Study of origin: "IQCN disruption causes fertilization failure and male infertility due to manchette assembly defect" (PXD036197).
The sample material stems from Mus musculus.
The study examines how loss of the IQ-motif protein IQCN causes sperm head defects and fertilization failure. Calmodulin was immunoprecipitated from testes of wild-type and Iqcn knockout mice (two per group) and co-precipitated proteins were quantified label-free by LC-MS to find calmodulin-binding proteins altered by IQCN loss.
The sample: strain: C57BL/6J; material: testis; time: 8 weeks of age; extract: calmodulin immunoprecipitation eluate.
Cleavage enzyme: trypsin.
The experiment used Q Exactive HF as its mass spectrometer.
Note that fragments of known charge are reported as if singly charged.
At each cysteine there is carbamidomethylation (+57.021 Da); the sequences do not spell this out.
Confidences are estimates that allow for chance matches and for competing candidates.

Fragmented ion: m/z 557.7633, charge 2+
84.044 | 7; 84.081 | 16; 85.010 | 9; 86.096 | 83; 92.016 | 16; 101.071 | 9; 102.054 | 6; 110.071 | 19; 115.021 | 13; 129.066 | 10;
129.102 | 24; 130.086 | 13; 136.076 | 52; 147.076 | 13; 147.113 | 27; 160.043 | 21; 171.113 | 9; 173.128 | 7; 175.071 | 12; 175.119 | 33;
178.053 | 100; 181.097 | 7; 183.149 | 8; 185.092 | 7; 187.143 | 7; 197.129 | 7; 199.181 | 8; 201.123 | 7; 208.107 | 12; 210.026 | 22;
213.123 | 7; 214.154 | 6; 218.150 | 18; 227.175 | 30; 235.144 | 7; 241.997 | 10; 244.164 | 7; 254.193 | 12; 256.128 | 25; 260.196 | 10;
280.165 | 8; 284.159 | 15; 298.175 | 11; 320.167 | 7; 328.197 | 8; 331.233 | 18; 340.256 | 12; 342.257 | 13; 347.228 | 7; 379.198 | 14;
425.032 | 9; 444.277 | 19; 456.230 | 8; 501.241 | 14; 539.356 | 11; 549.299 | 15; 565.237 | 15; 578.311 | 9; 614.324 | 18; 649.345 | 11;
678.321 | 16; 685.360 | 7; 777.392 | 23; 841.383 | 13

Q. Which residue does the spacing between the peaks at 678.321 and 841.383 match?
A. The match is tyrosine (Y): gap 163.062, residue mass 163.063.

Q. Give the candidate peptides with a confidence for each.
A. SSVYLEM(+15.99)NR (0.99)

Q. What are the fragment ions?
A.
| m/z | ion |
|---|---|
| 84.044 | imm(E-H2O) |
| 86.096 | imm(L/I) |
| 102.054 | imm(E) |
| 136.076 | imm(Y) |
| 147.076 | a2 |
| 175.071 | b2 |
| 175.119 | y1 |
| 256.128 | b3-H2O |
| 501.241 | y4-CH4SO |
| 565.237 | y4 |
| 614.324 | y5-CH4SO |
| 678.321 | y5 |
| 841.383 | y6 |

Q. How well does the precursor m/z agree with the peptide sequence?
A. By calculation the m/z is 557.7635, which means an error of -0.4 ppm.

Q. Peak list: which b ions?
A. b2.